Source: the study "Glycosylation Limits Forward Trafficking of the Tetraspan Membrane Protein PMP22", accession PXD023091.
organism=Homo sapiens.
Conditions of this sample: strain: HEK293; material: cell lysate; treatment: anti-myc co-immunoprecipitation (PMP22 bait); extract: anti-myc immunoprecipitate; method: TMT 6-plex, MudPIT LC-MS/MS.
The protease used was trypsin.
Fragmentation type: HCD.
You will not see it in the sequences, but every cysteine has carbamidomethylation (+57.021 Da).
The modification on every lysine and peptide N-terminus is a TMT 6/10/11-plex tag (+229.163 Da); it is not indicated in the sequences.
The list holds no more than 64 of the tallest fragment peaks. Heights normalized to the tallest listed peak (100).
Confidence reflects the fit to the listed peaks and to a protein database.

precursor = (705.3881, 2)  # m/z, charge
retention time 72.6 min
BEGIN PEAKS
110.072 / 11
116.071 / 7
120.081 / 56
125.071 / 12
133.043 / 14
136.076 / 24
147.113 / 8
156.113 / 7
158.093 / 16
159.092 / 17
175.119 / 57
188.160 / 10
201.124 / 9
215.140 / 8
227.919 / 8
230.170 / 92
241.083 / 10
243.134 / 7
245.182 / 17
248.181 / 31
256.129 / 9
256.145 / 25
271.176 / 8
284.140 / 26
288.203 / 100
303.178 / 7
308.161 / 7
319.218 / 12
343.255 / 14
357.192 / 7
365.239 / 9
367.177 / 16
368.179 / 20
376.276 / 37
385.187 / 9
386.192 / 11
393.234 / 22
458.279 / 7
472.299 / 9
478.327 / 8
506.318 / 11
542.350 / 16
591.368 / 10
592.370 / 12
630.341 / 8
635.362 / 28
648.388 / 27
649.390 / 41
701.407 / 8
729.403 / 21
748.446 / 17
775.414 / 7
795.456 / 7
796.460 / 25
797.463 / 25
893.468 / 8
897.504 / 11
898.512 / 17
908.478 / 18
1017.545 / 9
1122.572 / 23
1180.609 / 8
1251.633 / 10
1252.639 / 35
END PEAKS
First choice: YLELCVDLR, 99%
Modified residues: only the fixed ones
Chemical formula: C60[13C]4H105N14[15N]O18S
Explained intensity: 39%
Bond coverage: 7 of 8
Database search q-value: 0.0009
Taxon: Homo sapiens
Neutral mass: 1408.762 Da
Assigned peaks:
- y1, 175.119
- y2, 288.203
- y6, 775.414
- y8, 1017.545
- b1, 393.234
- b2, 506.318
- b3, 635.362
- b4, 748.446
- b5, 908.478
- b7, 1122.572
- y1-NH3, 158.093
- y2-NH3, 271.176
- a1, 365.239
- a2, 478.327
- C(cam) immonium, 133.043
- Y immonium, 136.076
- intact tag, 230.170